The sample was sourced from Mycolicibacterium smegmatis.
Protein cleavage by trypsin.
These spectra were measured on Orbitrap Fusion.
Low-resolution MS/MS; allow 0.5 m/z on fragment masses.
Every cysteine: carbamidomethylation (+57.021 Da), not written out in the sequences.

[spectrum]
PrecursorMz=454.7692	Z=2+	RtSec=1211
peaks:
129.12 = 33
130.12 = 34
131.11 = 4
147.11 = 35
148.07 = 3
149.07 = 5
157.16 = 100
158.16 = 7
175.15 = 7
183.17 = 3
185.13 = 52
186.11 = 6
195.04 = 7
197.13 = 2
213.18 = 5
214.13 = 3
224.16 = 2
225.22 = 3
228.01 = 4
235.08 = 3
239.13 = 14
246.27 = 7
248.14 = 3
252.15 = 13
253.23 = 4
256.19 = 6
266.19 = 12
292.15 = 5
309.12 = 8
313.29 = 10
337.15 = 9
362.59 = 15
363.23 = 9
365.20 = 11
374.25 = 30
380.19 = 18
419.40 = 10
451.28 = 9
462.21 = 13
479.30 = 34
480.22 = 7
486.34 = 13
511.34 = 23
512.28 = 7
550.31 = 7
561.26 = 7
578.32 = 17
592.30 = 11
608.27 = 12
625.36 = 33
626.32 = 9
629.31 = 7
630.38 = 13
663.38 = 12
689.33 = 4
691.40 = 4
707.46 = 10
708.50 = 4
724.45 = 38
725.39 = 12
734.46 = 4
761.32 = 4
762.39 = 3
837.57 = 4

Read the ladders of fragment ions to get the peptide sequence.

Taking the precursor at m/z 454.7692 with its charge of 2+, we get a neutral mass of 907.524 Da.

y-ion ladder, read starting at the C-terminus, from H2O plus a proton (19.018):
y1 147.11: +128.09 = K/Q
y2 246.27: +99.16 = V
y ion 374.25: +127.98 = possibly K/Q, or A + G (order not shown)
y ion 511.34: +137.09 = H
y ion 625.36: +114.02 = N
y ion 724.45: +99.09 = V
y ion 837.57: +113.12 = L/I
Mass difference, last y ion to MH+: 70.96 = A

b series (read from the N-terminus; start 1.007, a proton):
b2 185.13: +184.12 = possibly A + L/I, or P + S (order not shown)
b ion 592.30: +407.17 = an open gap
b ion 663.38: +71.08 = A
The whole peptide (MH+ - H2O) lies 227.14 above the last b ion, matching possibly A + R, or K/Q + V, or L/I + N (order not shown)

Across the two ladders, b 592.30 to the complement of y 374.25: 57.01 = G

The spectrum matches ALVNHGAVK, whose calculated mass is 907.524 Da. Caveat: nothing in these steps tells L from I or K from Q.

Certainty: confident, 99%
Fragment annotation: 129.12 y_1-H2O; 130.12 y_1-NH3; 147.11 y_1; 157.16 a_2; 185.13 b_2; 246.27 y_2; 266.19 b_3-H2O; 313.29 y_6 2+; 374.25 y_4; 380.19 b_4-H2O; 419.40 y_8 2+; 511.34 y_5; 512.28 y_5 M+1; 592.30 b_6; 608.27 y_6-NH3; 625.36 y_6; 626.32 y_6 M+1; 663.38 b_7; 707.46 y_7-NH3; 708.50 y_7-NH3 M+1; 724.45 y_7; 725.39 y_7 M+1; 734.46 a_8; 837.57 y_8